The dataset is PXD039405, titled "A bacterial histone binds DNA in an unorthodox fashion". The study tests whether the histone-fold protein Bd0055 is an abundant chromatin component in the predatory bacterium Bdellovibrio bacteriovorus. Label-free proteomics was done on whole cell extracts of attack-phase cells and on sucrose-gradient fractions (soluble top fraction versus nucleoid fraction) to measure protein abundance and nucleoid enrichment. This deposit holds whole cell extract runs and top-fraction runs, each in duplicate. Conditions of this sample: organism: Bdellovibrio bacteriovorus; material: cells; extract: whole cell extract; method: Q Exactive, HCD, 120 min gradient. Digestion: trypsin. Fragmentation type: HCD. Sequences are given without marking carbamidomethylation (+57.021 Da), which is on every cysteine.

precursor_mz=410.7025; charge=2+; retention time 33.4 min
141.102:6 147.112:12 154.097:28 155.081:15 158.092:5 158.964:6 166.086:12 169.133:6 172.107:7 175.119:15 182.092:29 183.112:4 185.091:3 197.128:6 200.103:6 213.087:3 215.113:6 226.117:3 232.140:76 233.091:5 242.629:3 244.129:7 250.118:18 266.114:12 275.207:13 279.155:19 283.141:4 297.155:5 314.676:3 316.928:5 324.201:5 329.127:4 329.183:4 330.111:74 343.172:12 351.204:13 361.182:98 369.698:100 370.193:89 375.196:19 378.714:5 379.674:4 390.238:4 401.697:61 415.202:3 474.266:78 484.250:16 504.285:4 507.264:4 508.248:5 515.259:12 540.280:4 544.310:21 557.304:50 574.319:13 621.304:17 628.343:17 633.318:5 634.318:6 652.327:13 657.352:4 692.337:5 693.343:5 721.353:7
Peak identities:
361.182	y3
474.266	y4
232.140	y2
330.111	b3-NH3
401.697	precursor-H2O^2
557.304	y5-CH4SO
182.092	b2-H2O
628.343	y6-CH4SO
621.304	y5
175.119	y1
343.172	y3-H2O
172.107	a2
215.113	y2-NH3
200.103	b2
692.337	y6
158.092	y1-NH3
329.127	b3-H2O
283.141	b3-CH4SO
Match: QAM(+15.99)IEGR
Est. probability: 99%
Modified residues: oxidation on M3 | Molecular formula: C32H57N11O12S | Monoisotopic mass: 819.3909 Da | Error: -0.5 ppm | Intensity explained: 50% | Backbone bonds with an ion: 6 of 6 | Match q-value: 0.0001 | From protein: Transcription elongation factor GreA (greA, Q6ML22) | Observed mass: 819.390 Da | Residues whose order the peaks leave open: none